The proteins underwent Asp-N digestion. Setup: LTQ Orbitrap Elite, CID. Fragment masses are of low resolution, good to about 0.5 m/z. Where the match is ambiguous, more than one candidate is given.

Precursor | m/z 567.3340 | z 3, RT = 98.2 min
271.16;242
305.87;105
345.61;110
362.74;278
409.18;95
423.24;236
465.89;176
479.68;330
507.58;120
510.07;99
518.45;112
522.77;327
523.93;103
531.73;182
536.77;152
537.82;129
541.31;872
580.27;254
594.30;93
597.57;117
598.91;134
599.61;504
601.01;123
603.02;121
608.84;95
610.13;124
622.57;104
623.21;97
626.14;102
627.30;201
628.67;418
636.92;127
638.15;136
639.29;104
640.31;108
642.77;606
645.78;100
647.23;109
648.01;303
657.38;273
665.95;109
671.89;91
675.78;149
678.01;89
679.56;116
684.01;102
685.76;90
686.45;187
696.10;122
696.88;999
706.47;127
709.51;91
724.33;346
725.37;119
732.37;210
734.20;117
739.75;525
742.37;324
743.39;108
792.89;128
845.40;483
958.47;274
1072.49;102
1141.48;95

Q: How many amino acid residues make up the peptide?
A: Residue count: 15.

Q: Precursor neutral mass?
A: Neutral mass: 1698.980 Da; formula: (m/z − 1.00728) × 3.

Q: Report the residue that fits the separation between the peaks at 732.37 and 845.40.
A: Observed difference: 113.03. Matching residue: leucine or isoleucine (L/I). Residue mass: 113.08.

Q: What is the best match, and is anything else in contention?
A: DALRLYLINSPVVRA [99%]

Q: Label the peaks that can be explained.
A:
ion	m/z
y(5)+	541.31
y(5)++	271.16
y(7)+	742.37
y(14)++	792.89
b(6)+	732.37
b(7)+	845.40
b(7)++	423.24
b(8)+	958.47
b(8)++	479.68
b(9)+	1072.49
b(9)++	536.77
b(10)++	580.27
b(11)++	628.67
y(7)+ M+1	743.39

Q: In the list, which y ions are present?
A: y5, y7 and y14.